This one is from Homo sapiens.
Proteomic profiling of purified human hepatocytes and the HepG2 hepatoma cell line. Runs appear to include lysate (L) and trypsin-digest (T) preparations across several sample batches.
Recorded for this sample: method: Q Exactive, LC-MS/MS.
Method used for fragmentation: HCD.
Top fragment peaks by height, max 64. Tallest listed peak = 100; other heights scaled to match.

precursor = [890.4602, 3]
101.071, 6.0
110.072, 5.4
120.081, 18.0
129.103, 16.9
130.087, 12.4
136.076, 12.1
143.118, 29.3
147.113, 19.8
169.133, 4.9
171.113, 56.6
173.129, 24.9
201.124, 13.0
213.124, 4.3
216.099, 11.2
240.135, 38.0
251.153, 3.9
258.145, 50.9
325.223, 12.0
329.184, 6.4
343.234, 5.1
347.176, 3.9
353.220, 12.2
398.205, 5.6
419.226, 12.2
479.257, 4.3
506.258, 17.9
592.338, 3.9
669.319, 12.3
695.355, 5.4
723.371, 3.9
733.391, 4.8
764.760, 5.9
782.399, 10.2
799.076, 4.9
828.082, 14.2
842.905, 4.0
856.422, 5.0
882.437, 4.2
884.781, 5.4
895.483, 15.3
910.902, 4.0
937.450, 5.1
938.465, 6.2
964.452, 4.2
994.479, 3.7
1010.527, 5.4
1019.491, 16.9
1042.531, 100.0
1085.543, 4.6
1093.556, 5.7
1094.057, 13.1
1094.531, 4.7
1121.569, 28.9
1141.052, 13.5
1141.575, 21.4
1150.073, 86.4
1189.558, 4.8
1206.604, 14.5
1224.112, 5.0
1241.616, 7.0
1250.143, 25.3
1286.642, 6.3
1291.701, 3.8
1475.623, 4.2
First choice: VASLGGTPLYMDRQGIDILYSGSQK (confident, 99%)
Modifications: none | Calculated mass: 2668.3531 Da | Precursor mass error: +2.1 ppm | Source protein: Alanine--glyoxylate aminotransferase (AGXT, P21549) | Protein positions: 185-209 | Organism: Homo sapiens | Order not fixed by the main ion series: V1-A2, G6-T7, P8-L9, Y10-I16, G22-Q24
Interpreted peaks:
1042.531 → y18^2+
1150.073 → y21^2+
171.113 → b2
258.145 → b3
240.135 → b3-H2O
143.118 → a2
1121.569 → y20^2+
1250.143 → y23^2+
173.129 → internal-SL-CO
1141.575 → y21-NH3^2+
147.113 → y1
506.258 → y5
129.103 → y1-H2O
895.483 → y8
1206.604 → y22^2+
1141.052 → y21-H2O^2+
201.124 → internal-SL
130.087 → y1-NH3
669.319 → y6
353.220 → b4-H2O
419.226 → y4
136.076 → immonium Y
216.099 → internal-SQ
782.399 → y7
1241.616 → y23-NH3^2+
329.184 → internal-ASLG
101.071 → immonium Q
884.781 → parent-NH3^3+
1010.527 → y9
937.450 → y16^2+